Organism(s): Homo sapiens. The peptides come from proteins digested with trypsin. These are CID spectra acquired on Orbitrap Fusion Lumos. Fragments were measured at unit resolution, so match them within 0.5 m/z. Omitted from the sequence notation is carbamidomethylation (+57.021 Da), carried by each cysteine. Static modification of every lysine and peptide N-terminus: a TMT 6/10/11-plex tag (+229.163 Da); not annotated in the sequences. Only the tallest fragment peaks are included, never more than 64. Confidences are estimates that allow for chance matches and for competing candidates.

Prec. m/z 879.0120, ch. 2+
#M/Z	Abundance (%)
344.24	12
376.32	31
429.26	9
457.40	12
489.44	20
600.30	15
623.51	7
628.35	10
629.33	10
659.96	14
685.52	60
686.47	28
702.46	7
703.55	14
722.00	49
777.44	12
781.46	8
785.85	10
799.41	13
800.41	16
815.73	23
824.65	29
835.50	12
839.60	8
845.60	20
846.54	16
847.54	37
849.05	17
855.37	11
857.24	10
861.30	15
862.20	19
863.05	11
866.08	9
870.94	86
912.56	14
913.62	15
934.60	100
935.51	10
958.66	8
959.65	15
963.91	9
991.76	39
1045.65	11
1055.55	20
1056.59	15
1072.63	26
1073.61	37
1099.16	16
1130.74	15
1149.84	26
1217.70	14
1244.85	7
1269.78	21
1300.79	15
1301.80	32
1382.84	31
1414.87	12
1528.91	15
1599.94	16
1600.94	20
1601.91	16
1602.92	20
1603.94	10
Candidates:
#1 NIGNGNLCPVLK	confident
Chemical formula: C71[13C]8H135N19[15N]2O21S; Explained intensity: 31%; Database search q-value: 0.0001; Protein match: Helicase POLQ-like (HELQ, Q8TDG4)
Identified fragments: 344.24 is b1, 376.32 is y1, 457.40 is b2, 489.44 is y2, 628.35 is b4, 685.52 is y4, 686.47 is y4+i, 781.46 is b6-18, 799.41 is b6, 845.60 is y5, 870.94 is p-17^2, 912.56 is b7, 958.66 is y6, 1055.55 is b8-17, 1056.59 is b8-17+i, 1072.63 is b8 or y7, 1300.79 is y10